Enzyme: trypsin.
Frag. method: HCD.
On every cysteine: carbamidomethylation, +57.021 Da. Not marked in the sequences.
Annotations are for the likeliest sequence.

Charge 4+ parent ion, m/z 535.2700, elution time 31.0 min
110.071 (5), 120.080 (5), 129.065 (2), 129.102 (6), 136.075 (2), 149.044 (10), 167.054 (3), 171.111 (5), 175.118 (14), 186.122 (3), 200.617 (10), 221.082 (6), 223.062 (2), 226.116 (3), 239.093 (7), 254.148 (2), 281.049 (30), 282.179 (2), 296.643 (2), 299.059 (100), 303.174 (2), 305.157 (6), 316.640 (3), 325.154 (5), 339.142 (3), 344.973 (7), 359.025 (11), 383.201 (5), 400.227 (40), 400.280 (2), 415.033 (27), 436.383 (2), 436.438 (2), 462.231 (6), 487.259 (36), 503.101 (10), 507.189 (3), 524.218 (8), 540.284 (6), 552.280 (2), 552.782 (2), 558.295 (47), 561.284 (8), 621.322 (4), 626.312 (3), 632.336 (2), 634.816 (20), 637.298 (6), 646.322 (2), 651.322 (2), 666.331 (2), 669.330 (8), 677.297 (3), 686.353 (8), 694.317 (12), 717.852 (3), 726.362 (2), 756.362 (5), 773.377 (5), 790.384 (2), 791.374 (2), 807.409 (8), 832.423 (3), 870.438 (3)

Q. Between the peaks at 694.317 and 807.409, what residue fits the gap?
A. For a gap of 113.092, the match is leucine or isoleucine (L/I), with residue mass 113.084.

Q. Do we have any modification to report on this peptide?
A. The answer is no.

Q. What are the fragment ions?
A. 110.071 -> immonium H, 120.080 -> immonium F, 171.111 -> internal LG, 175.118 -> y1, 186.122 -> internal GK, 200.617 -> y3 2+, 226.116 -> internal PQ, 303.174 -> y2, 339.142 -> b3, 383.201 -> y3-NH3, 400.227 -> y3, 462.231 -> internal GKEF, 487.259 -> y4, 507.189 -> b5-NH3, 524.218 -> b5, 540.284 -> y5-H2O, 552.280 -> b11-H2O 2+, 552.782 -> b11-H2O 2+ isotope, 558.295 -> y5, 561.284 -> b11 2+, 626.312 -> b12-NH3 2+, 634.816 -> b12 2+, 637.298 -> b6, 646.322 -> y18 3+, 666.331 -> y12 2+, 669.330 -> y6-NH3, 677.297 -> b7-NH3, 686.353 -> y6, 694.317 -> b7, 717.852 -> b14-H2O 2+, 756.362 -> y7-NH3, 773.377 -> y7, 790.384 -> b8-NH3, 807.409 -> b8, 870.438 -> y8

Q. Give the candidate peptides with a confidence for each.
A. NSHGQLGLGKEFPSQASPQR
Reliability: very strong, 99%
Close rivals: n/a

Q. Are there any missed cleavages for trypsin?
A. The missed-cleavage count is 1, with no cut after K10.

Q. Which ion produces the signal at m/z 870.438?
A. The annotation at m/z 870.438 is y8, which stands for the last 8 residues (PSQASPQR), charge 1+.

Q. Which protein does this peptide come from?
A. Probable E3 ubiquitin-protein ligase HERC3 (HERC3, Q15034), residues 164 to 183 (shared; other genes: 1).